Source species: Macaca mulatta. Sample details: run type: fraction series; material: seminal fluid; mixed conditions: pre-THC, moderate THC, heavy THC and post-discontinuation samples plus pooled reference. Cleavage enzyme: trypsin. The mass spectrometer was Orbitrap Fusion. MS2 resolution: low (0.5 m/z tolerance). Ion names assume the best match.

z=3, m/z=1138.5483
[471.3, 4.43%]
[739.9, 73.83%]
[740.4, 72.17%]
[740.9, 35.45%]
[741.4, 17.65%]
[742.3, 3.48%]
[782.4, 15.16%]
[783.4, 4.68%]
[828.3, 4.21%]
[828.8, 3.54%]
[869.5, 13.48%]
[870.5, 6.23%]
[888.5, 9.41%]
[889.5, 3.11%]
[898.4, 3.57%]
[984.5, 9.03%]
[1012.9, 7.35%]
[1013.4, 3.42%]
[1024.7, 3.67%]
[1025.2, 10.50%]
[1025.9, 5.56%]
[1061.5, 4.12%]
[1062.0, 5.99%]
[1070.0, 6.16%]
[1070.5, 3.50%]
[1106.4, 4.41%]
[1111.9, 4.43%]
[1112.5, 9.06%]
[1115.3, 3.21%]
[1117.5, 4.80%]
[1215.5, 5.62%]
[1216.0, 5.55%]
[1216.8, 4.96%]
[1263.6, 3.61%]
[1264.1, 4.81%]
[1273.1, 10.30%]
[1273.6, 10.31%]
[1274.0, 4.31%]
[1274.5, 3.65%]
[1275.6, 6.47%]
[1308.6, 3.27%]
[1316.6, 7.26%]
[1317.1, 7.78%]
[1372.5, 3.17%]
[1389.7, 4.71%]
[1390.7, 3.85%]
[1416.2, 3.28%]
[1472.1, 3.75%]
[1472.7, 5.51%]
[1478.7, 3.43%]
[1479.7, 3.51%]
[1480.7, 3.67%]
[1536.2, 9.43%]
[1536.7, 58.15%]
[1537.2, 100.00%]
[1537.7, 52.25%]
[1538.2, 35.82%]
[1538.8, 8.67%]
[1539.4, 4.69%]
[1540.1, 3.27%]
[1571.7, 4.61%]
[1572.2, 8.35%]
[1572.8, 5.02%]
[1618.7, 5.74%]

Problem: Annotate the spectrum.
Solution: 471.3 y(4); 782.4 y(7); 783.4 y(7)+i; 869.5 y(8); 888.5 b(5); 898.4 b(13)^2; 984.5 y(9); 1012.9 b(15)^2; 1070.0 b(16)^2; 1112.5 y(10); 1263.6 y(22)^2; 1273.6 b(19)^2; 1275.6 y(11); 1316.6 b(20)^2; 1389.7 y(12); 1390.7 y(12)+i; 1472.1 b(23)^2; 1536.2 b(24)^2; 1572.2 b(25)^2; 1618.7 y(14)

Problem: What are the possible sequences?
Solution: [+304.2071]-FHLGEPEASTQFM[+15.9949]TQNYQDSPTLQAPR (confidence 98%)